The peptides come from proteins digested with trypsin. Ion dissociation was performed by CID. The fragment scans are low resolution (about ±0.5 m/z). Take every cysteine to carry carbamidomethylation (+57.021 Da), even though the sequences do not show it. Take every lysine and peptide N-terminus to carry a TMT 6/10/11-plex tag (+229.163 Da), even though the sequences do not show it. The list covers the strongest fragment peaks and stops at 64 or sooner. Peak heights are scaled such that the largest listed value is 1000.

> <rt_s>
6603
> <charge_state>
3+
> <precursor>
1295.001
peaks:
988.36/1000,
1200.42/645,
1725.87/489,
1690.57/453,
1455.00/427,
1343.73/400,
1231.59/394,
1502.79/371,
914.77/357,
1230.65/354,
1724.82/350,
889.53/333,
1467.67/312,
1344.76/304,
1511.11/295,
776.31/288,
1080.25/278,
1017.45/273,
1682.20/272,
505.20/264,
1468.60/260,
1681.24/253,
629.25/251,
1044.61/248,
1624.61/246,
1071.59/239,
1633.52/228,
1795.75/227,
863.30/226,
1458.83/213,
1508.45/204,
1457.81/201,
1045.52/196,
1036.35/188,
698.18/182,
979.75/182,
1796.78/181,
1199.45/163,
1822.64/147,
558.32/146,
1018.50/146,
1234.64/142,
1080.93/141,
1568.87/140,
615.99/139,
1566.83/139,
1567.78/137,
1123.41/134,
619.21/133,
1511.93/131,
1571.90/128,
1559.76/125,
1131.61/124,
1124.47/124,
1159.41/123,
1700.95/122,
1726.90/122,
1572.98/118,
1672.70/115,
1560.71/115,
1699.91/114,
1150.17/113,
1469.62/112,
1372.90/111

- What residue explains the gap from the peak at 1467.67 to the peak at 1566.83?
  The match is valine (V): gap 99.16, residue mass 99.07.

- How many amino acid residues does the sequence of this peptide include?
  Its length is 32 residues.

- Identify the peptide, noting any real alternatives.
  TNIAFLQNVLNNQQFLAGTVDTQFIDENPELF [firm]

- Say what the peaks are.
  1343.73 b10
1230.65 b9
1724.82 y15
889.53 b6
1467.67 y12
1344.76 b10 M+1
1511.11 b25++
776.31 b5
1080.25 b17++
1017.45 b7
505.20 y4
1468.60 y12 M+1
629.25 b4
1044.61 b16++
1795.75 y16
863.30 y7
1458.83 b11 M+1
1457.81 b11
1796.78 y16 M+1
558.32 b3
1018.50 b7 M+1
615.99 b9++
1566.83 y13
1567.78 y13 M+1
1123.41 y9
619.21 y5
1571.90 b12
1131.61 b8
1159.41 b19++
1700.95 b13 M+1
1572.98 b12 M+1
1699.91 b13
1150.17 b19-H2O++

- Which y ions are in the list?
  y4, y5, y7, y9, y12, y13, y15 and y16.